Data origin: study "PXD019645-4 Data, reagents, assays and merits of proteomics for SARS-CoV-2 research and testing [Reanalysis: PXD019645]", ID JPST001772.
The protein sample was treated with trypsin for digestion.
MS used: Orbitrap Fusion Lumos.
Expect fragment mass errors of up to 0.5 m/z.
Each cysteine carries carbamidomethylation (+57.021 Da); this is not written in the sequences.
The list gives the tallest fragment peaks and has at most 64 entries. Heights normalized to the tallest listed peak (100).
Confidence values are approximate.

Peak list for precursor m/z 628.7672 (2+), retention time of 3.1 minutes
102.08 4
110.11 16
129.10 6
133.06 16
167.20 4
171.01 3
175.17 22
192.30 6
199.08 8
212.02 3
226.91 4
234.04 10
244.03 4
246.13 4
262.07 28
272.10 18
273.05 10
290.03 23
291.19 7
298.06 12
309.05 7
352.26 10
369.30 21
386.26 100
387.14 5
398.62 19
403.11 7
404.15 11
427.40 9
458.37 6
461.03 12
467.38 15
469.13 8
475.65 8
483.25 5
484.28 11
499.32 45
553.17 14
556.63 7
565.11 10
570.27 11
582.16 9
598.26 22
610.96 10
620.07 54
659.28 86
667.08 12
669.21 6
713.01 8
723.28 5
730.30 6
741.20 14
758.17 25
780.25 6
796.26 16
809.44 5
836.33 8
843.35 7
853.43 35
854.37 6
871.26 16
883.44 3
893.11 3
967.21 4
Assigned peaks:
175.17,y1
386.26,y3
499.32,y4
659.28,y5
796.26,y6
398.62,y6^2+
853.43,y7
484.28,y8^2+
290.03,b2
404.15,b3
461.03,b4
598.26,b5
758.17,b6
871.26,b7
836.33,y7-17
741.20,b6-17
133.06,a1
262.07,a2
730.30,a6
843.35,a7
272.10,b2-18 or y2-17
620.07,precursor-18^2+
110.11,imm. H
Proposed peptide: CENGHCIPNR (99%)
Modifications: only the fixed ones | Molecular formula: C48H77N19O17S2 | Theoretical neutral mass: 1255.5186 Da | Error: +1.0 ppm | Bonds covered: 7 of 9 | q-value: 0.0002